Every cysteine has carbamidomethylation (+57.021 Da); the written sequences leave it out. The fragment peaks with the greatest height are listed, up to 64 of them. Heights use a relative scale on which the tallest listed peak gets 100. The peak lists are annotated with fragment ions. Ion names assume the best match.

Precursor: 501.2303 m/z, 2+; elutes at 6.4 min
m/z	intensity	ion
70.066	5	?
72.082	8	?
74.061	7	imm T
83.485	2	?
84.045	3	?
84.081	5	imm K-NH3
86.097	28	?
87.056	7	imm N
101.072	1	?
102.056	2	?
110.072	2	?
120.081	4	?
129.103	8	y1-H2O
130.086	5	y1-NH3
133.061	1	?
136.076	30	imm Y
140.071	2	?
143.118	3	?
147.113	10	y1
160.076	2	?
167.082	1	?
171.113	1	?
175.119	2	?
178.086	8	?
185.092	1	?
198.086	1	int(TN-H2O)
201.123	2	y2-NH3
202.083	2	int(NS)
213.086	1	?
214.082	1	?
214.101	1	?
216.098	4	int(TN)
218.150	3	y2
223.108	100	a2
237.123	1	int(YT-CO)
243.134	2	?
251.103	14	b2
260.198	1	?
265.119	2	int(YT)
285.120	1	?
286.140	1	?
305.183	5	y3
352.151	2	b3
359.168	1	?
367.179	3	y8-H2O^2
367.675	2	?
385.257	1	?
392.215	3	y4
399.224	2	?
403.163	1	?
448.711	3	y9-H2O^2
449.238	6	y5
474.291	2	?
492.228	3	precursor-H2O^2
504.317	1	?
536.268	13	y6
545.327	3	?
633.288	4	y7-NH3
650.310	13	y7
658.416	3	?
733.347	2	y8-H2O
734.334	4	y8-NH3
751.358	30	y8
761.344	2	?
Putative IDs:
1) SYTNSGSSAK | near certain, 99%
PTMs: none; Chemical formula: C40H64N12O18; Calculated monoisotopic mass: 1000.4462 Da; Mass error: -0.1 ppm; Backbone bonds with an ion: 8 of 9; Order not fixed by the main ion series: S1-Y2

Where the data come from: Protease used: trypsin. Fragmentation used: HCD.